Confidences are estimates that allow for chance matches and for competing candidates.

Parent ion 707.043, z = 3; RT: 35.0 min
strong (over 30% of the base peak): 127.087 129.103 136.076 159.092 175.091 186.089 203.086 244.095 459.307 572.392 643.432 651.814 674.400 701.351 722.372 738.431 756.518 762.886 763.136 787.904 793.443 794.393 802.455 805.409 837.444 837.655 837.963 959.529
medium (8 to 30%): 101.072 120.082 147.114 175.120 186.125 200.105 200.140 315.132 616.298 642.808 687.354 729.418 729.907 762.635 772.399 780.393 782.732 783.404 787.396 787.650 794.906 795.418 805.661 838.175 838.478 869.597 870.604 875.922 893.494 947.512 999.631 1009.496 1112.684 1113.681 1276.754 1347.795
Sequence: AMDQAQQAYNELLALGVKR
ID confidence: probable, 90%
PTMs: none | Calculated mass: 2118.0892 Da | Bonds covered: 8 of 18 | From protein: Flavin-dependent thymidylate synthase (thyX, A0A8S0WLM2) | Location: 125-143 | Species: Acididesulfobacillus acetoxydans | Observed mass: 2118.107 Da
Interpreted peaks:
immonium Q 101.072
immonium Y 136.076
a(2)+ 175.091
y(1)+ 175.120
b(2)+ 203.086
int(DQA) 315.132
y(4)+ 459.307
y(5)+ 572.392
y(6)+ 643.432
y(13)-NH3++ 729.418
y(7)+ 756.518
y(14)-NH3++ 793.443
y(8)+ 869.597
y(10)+ 1112.684

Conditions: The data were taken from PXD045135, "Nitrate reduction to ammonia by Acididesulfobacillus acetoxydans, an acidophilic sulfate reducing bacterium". The specimen is from Acididesulfobacillus acetoxydans. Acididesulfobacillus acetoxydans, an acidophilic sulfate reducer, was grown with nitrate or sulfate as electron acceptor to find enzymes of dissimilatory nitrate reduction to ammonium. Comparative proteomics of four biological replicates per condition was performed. Experimental condition: strain: DSM 29876; material: cells; medium: anoxic basal medium with glycerol and yeast extract; time: mid-exponential phase; treatment: nitrate as electron acceptor (20 mM nitrate). Peptides were produced with trypsin as the protease. For these measurements the instrument was Orbitrap Exploris 480 and fragmentation was done by HCD.